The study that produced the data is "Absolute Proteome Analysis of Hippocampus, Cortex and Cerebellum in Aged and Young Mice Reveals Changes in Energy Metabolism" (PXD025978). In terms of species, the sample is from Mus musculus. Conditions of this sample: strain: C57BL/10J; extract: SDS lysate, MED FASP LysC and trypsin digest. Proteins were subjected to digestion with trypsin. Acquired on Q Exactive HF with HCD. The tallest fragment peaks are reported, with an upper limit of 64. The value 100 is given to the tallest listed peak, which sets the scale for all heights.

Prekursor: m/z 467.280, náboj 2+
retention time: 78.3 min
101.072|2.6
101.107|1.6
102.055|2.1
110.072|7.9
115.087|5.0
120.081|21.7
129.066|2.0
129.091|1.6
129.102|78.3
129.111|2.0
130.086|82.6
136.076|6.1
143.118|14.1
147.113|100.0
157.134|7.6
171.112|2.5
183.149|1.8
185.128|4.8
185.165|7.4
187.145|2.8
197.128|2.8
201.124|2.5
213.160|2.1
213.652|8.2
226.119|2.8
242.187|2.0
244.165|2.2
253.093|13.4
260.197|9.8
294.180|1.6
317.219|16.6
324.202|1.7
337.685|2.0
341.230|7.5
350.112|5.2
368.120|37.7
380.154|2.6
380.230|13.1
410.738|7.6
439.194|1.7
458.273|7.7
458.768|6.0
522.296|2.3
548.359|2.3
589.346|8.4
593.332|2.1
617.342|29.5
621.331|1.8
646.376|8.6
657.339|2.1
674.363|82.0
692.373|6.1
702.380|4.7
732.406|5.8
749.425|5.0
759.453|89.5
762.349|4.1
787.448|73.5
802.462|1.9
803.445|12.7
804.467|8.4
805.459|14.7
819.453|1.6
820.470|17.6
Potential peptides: {"LARFEGLK": "low", "IARFEGLK": "low"}
The I/L forms fit the peaks equally well.
Precursor neutral mass: 932.545 Da
Peak annotations (top candidate): 147.11 -> y1 | 260.20 -> y2 | 317.22 -> y3 | 593.33 -> y5 | 749.43 -> y6 | 820.47 -> y7 | 410.74 -> y7^2 | 185.13 -> b2 | 341.23 -> b3 | 617.34 -> b5 | 674.36 -> b6 | 337.69 -> b6^2 | 787.45 -> b7 | 129.10 -> y1-H2O | 130.09 -> y1-NH3 | 242.19 -> y2-H2O | 732.41 -> y6-NH3 | 802.46 -> y7-H2O | 803.45 -> y7-NH3 | 324.20 -> b3-NH3 | 657.34 -> b6-NH3 | 157.13 -> a2 | 589.35 -> a5 | 759.45 -> a7 | 458.27 -> precursor-H2O^2 | 458.77 -> precursor-NH3^2 | 143.12 -> internal GL-CO | 171.11 -> internal GL | 101.11 -> Imm-K | 102.06 -> Imm-E | 120.08 -> Imm-F